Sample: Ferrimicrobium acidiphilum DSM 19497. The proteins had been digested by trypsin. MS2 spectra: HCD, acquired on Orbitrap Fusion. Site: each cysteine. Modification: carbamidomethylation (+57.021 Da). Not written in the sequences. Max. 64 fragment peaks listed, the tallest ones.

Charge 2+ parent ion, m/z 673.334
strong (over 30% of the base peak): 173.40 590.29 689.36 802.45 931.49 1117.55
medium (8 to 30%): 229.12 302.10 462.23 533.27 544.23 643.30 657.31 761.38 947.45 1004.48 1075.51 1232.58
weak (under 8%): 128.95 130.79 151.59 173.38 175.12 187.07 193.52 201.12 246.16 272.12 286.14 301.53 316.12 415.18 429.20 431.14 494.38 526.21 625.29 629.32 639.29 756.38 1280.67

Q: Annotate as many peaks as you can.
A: y(1) +R 175.12, y(2) +A 246.16, y(4) +SE 462.23, y(5) +A 533.27, y(6) +G 590.29, y(7) +V 689.36, y(8) +L 802.45, y(9) +E 931.49, y(11) +GE 1117.55, y(12) +D 1232.58, b(2) +ID 229.12, b(3) +G 286.14, b(4) +E 415.18, b(5) +E 544.23, b(6) +L 657.31, b(7) +V 756.38, b(5)-H2O 526.21, a(2) 201.12, a(6) 629.32, int. GE 187.07, int. DGE 302.10, int. GEE 316.12, int. GEEL 429.20, int. DGEE 431.14

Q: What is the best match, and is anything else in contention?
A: IDGEELVGASEAR (confidence 99%)

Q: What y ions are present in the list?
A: y1, y2, y4, y5, y6, y7, y8, y9, y11 and y12.

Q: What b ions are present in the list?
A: b2, b3, b4, b5, b6 and b7.

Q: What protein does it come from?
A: Glutathione import ATP-binding protein GsiA (gsiA1, A0A0D8FYT6), residues 71 to 83.